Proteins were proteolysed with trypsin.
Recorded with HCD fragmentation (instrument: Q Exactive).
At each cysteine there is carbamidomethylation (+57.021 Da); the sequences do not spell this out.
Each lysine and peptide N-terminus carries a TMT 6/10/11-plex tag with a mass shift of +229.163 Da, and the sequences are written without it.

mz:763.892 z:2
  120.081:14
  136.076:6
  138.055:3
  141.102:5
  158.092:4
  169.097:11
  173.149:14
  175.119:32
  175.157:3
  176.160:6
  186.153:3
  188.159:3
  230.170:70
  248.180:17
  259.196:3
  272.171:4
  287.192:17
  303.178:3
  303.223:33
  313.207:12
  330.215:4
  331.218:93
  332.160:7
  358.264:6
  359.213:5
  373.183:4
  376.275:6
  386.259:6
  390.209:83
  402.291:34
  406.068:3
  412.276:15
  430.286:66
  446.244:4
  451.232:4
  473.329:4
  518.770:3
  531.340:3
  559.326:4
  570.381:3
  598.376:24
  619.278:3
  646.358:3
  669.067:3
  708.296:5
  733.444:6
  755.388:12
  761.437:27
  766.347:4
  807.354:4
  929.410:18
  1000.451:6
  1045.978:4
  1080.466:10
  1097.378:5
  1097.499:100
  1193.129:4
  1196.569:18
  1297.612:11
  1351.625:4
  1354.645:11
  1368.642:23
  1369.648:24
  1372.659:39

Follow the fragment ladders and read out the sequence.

The neutral mass of the precursor (m/z 763.892, 2+) is 1525.769 Da.

y ions, from the C-terminus, starting at water plus a proton (19.018):
y1 175.119: +156.101 = R
y2 303.178: +128.059 = Q
y3 390.209: +87.031 = S
y5 619.278: +229.069 = maybe D + N; order not shown
y6 766.347: +147.069 = F
y7 929.410: +163.063 = Y
y8 1000.451: +71.041 = A
y9 1097.499: +97.048 = P
y10 1196.569: +99.070 = V
Interval from the last y ion to the full peptide (MH+): 330.21 = T with the terminal +229.16

For the b series, read from the N-terminus and start from a proton (1.007):
b1 331.218: +330.211 = T with the terminal +229.16
b2 430.286: +99.068 = V
b4 598.376: +168.090 = maybe A + P; order not shown
b5 761.437: +163.061 = Y

That gives TVPAYF[229.069]SQR; these steps do not settle the rest.

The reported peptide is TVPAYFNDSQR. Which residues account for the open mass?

229.069 Da is ND, whose residues add up to 229.070.
Its calculated mass is 1525.773 Da, and the precursor gives 1525.769.

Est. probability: 0.99
Fragment assignments: 1097.50 [y9+], 331.22 [b1+], 390.21 [y3+], 230.17 [intact tag], 430.29 [b2+], 402.29 [a2+], 303.22 [a1+], 175.12 [y1+], 761.44 [b5+], 598.38 [b4+], 1196.57 [y10+], 929.41 [y7+], 412.28 [b2-H2O+], 120.08 [imm. F], 169.10 [int(PA)], 1080.47 [y9-NH3+], 332.16 [int(PAY)], 1000.45 [y8+], 733.44 [a5+], 136.08 [imm. Y], 141.10 [int(PA-CO)], 708.30 [int(PAYFND)], 766.35 [y6+], 373.18 [y3-NH3+], 158.09 [y1-NH3+], 570.38 [a4+], 619.28 [y5+], 303.18 [y2+]